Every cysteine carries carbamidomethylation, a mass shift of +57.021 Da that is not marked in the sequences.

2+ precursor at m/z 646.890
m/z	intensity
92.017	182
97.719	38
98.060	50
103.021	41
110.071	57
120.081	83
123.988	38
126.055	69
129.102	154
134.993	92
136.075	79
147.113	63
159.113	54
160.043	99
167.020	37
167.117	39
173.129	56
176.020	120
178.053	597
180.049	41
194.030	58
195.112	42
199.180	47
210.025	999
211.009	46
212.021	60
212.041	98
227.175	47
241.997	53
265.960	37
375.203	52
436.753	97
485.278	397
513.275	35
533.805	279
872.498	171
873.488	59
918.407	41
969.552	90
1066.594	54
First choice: ILPPPAGYVPLR
Estimated confidence: strong, 90%
Could also be: -
Mods: none
Chemical formula: C63H101N15O14
Calculated monoisotopic mass: 1291.7652 Da
Explained intensity: 27%
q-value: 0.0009
Measured neutral mass: 1291.765 Da
Order not fixed by the main ion series: P5-R12
Peak identities: 136.08 = immonium Y | 199.18 = a_2 | 227.18 = b_2 | 436.75 = y_8^2 | 485.28 = y_9^2 | 533.81 = y_10^2 | 872.50 = y_8 | 969.55 = y_9 | 1066.59 = y_10

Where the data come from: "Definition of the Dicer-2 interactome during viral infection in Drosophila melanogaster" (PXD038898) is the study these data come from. Sampled organism(s): Drosophila melanogaster. Conditions of this sample: material: whole adult flies; extract: anti-GFP immunoprecipitate. The proteins underwent trypsin digestion. Spectra were acquired on Q Exactive.